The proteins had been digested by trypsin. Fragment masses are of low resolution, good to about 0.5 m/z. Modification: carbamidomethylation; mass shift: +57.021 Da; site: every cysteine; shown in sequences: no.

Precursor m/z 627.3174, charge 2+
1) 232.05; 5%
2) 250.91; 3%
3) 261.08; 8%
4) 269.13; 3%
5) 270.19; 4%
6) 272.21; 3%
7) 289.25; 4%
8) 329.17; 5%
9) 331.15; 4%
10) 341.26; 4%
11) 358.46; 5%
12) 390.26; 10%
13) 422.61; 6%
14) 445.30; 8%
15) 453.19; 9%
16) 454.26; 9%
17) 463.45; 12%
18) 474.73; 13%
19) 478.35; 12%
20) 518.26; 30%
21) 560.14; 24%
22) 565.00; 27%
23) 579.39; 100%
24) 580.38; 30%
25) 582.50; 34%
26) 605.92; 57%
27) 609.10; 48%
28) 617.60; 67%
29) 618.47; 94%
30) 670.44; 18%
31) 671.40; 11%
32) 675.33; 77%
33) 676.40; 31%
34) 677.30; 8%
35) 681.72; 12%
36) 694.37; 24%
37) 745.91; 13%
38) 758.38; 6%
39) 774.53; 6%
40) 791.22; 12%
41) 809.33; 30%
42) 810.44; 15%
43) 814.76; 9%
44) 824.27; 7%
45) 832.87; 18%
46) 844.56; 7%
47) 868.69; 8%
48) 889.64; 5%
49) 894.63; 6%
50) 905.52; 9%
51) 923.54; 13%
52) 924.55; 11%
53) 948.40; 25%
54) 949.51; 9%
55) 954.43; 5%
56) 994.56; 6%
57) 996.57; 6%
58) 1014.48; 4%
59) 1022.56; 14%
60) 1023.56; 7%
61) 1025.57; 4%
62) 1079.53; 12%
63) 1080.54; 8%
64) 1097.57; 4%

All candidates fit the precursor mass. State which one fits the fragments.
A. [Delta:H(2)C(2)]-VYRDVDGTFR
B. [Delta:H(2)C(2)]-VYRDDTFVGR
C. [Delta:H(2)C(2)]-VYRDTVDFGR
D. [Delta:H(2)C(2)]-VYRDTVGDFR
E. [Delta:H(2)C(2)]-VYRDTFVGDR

B fits best. Matched b and y ions per candidate: 8 for A, 14 for B, 10 for C, 8 for D and 9 for E.

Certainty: strong
Peaks accounted for: 232.05 (y2), 261.08 (a2), 272.21 (b2-NH3), 289.25 (b2), 331.15 (y3), 445.30 (b3), 478.35 (y4), 565.00 (y9^2), 579.39 (y5), 580.38 (y5 M+1), 618.47 (p-H2O^2), 675.33 (b5), 676.40 (b5 M+1), 694.37 (y6), 758.38 (b6-H2O), 809.33 (y7), 810.44 (y7 M+1), 905.52 (b7-H2O), 923.54 (b7), 948.40 (y8-NH3), 949.51 (y8-NH3 M+1), 994.56 (a8), 1022.56 (b8), 1023.56 (b8 M+1), 1079.53 (b9), 1080.54 (b9 M+1)